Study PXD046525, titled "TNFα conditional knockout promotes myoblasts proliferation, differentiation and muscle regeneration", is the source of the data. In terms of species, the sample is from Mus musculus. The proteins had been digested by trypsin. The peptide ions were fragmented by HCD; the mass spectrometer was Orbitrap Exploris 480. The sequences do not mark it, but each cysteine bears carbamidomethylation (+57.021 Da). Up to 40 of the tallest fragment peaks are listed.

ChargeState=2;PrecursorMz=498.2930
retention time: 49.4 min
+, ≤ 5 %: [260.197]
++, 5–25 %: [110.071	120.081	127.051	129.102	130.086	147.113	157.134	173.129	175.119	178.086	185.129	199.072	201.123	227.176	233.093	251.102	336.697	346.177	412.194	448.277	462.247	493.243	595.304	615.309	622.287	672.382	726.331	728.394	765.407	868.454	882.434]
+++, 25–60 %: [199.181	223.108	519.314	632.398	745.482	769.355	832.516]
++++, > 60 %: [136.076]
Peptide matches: {"YSILASTLK": "very high, 99%"}
Calculated mass: 994.5699 Da | Precursor error: +1.6 ppm | Intensity explained: 68% | Cleavages seen: 7 of 8 | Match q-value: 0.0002 | Protein: WD repeat-containing protein 1 (Wdr1, O88342) | Protein positions: 472-480 | Neutral mass: 994.571 Da | Specificity: one end was not made by the enzyme | Residues whose order the peaks leave open: S6-T7
Labelled peaks: 129.10 -> y1-H2O+ | 130.09 -> y1-NH3+ | 136.08 -> imm(Y) | 147.11 -> y1+ | 157.13 -> internal LA-CO | 173.13 -> internal SI-CO | 185.13 -> internal LA | 199.18 -> internal IL-CO | 201.12 -> internal SI | 223.11 -> a2+ | 227.18 -> internal IL | 233.09 -> b2-H2O+ | 251.10 -> b2+ | 260.20 -> y2+ | 346.18 -> b3-H2O+ | 448.28 -> y4+ | 519.31 -> y5+ | 632.40 -> y6+ | 745.48 -> y7+ | 832.52 -> y8+